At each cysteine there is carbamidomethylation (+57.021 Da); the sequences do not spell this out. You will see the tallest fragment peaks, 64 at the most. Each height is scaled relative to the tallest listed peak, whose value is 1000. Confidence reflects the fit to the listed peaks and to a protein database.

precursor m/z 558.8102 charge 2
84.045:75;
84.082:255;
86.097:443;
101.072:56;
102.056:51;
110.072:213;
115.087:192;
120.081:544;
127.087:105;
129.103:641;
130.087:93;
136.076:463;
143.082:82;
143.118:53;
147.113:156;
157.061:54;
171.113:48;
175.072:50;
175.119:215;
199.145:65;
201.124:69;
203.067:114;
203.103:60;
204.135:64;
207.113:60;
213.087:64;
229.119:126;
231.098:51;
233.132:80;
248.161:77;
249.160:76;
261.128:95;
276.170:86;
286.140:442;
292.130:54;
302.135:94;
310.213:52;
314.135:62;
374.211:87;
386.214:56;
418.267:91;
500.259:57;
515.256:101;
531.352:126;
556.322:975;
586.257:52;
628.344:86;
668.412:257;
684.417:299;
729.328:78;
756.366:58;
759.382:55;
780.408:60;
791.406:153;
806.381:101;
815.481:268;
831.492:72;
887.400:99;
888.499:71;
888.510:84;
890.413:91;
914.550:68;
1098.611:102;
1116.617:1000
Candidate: SDVFHLGLTK
Conf.: highly likely, 90%
Competing matches: -
Molecular formula: C51H81N13O15 | Calculated mass: 1115.5975 Da | Error: +7.5 ppm | Explained intensity: 36% | Stretches of unproven order: S1-D2
Annotation: immonium K-17 (84.08); immonium L/I (86.10); immonium H (110.07); immonium F (120.08); y1-18 (129.10); y1-17 (130.09); y1 (147.11); a2 (175.07); b2 (203.07); y2 (248.16); b3 (302.14); y4 (418.27); y5 (531.35); b5 (586.26); y6 (668.41); b7 (756.37); y7 (815.48); y8 (914.55)

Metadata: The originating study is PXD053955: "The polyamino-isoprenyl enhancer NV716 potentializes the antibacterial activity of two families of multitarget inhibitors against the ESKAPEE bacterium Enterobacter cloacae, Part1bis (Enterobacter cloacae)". Species sampled: Enterobacter cloacae. The sample: strain: ATCC 23355; material: cell lysate; extract: streptavidin enrichment of click-labelled proteins. Protein digestion was performed with trypsin. MS instrument: Q Exactive Plus. Where isotope peaks gave a fragment's charge, it was converted to its singly charged m/z.